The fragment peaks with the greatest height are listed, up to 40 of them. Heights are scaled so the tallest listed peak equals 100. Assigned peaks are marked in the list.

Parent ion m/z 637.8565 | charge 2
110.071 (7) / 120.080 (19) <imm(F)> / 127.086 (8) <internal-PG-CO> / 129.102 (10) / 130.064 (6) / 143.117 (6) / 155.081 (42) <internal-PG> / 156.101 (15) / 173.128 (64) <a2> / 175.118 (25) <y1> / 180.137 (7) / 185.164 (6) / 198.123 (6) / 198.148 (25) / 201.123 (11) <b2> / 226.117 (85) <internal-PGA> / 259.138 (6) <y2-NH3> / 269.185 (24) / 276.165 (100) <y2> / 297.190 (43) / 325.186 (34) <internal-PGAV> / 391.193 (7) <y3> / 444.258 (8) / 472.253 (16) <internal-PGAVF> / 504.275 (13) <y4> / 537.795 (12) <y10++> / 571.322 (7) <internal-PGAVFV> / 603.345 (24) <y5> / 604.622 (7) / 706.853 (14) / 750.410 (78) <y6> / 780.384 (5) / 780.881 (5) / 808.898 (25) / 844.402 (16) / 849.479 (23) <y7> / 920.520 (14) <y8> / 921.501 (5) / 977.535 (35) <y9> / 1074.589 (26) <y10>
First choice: SLPGAVFVLDTR
Probability: 99%
Other possibilities: n/a
Elemental formula: C58H95N15O17
Mass error: -3.6 ppm
Intensity explained: 73%
Bond coverage: 10 of 11
Protein: Small ribosomal subunit protein uS2 (rpsB, A0A0K2GB56)

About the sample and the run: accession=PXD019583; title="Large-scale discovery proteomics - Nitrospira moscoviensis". In terms of species, the sample is from Nitrospira moscoviensis. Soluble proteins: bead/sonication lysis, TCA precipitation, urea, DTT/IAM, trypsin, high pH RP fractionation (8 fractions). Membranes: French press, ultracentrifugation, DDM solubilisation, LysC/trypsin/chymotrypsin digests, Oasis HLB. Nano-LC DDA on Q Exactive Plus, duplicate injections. Sample details: run type: fraction series; strain: M-1; genome: NZ_CP011801.1; material: cells; medium: NOB mineral salts medium with nitrite; setting: membrane bioreactor, steady state; extract: soluble protein fraction, high pH reversed-phase fractionated; fraction: high pH fraction 7. Protein digestion was performed with trypsin.